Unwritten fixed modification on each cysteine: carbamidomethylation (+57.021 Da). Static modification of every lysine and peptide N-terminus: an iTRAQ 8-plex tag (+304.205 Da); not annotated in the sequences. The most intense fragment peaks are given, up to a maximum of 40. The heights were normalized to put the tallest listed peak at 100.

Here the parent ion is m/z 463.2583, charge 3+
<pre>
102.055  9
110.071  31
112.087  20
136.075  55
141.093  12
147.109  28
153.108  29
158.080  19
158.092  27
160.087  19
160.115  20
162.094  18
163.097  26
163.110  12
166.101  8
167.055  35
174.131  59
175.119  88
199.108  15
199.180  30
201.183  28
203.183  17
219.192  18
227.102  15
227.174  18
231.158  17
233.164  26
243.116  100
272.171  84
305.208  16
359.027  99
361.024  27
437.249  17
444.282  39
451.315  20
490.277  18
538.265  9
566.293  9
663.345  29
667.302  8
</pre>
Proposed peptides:
1. RIFEEYAR (0.99)
PTMs: only the fixed ones | Precursor error: -2.3 ppm | Backbone bonds with an ion: 5 of 7 | Precursor neutral mass: 1386.753 Da
Matched peaks:
102.055: imm E
112.087: imm R-NH3
136.075: imm Y
158.092: y1-NH3
175.119: y1
231.158: b1++
490.277: b5++
538.265: y4
667.302: y5

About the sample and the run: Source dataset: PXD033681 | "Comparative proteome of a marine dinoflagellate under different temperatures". The origin of the sample is Prorocentrum donghaiense. Sample details: material: cells; medium: K medium in filtered seawater (30 psu); itraq mix: 19, 22, 25 and 28 °C, two biological replicates each. Protein digestion was performed with trypsin. The mass spectrometer used was Q Exactive, with HCD as the fragmentation method.